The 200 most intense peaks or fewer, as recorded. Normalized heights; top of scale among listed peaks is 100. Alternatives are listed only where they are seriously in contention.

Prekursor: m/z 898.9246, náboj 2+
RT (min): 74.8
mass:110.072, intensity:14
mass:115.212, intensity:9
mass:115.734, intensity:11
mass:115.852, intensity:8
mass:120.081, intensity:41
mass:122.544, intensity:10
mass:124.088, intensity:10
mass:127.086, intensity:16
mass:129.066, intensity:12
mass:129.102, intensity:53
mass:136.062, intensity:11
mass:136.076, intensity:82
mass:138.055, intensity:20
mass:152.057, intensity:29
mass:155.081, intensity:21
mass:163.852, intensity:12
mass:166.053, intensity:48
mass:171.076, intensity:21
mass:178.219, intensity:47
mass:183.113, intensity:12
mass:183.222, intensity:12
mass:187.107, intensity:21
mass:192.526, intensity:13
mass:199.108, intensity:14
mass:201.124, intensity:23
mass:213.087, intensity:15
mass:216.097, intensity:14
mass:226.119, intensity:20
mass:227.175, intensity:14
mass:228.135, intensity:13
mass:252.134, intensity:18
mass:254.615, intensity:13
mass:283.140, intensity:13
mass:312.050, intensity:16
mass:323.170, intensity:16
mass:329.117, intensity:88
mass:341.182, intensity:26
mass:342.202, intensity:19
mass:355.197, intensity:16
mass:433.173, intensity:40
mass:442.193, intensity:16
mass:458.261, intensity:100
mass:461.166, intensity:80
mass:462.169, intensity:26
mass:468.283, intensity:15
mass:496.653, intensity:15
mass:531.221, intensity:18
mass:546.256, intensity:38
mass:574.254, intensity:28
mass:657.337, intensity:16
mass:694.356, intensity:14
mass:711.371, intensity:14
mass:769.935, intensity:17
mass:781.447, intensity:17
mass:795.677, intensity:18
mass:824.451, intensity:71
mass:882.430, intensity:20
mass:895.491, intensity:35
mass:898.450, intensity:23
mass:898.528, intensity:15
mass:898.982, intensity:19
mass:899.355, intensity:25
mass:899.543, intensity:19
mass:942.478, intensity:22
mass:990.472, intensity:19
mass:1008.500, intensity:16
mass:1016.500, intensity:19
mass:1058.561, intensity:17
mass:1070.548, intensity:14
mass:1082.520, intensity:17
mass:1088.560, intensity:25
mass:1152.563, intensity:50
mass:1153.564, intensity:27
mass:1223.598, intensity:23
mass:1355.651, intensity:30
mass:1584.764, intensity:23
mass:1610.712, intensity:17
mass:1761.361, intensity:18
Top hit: [Gln->pyro-Glu]-QGEYIAPEKIENIYM[Oxidation]
Confidence: strong
Next best: none found
PTMs: cyclisation to pyroglutamate on the N-terminus and oxidation on M15
Formula: C81H121N17O27S
Theoretical neutral mass: 1795.8339 Da
Mass error: +0.4 ppm
Intensity explained: 33%
Backbone bonds with an ion: 6 of 14
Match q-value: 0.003
Protein match: Long-chain-fatty-acid--CoA ligase 1 (ACSL1, P33121)
Location: 564-578
Interpreted peaks: Imm-Y at 136.076, y1 at 166.053, y2 at 329.117, int. PEK at 355.197, a4 at 433.173, b4 at 461.166, b4 iso1 at 462.169, int. PEKI at 468.283, a5 at 546.256, b5 at 574.254, int. PEKIEN at 711.371, y9-CH4SO at 1088.560, y9 at 1152.563, y9 iso1 at 1153.564, y10 at 1223.598, b12 at 1355.651

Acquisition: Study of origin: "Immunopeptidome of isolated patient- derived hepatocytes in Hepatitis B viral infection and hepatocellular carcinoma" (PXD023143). Sampled organism(s): Homo sapiens. Sample conditions: extract: HLA-I bound peptides (immunoprecipitation). Which protease was used? None; the peptides were measured undigested. Note that the data were acquired on Orbitrap Fusion Lumos with HCD fragmentation.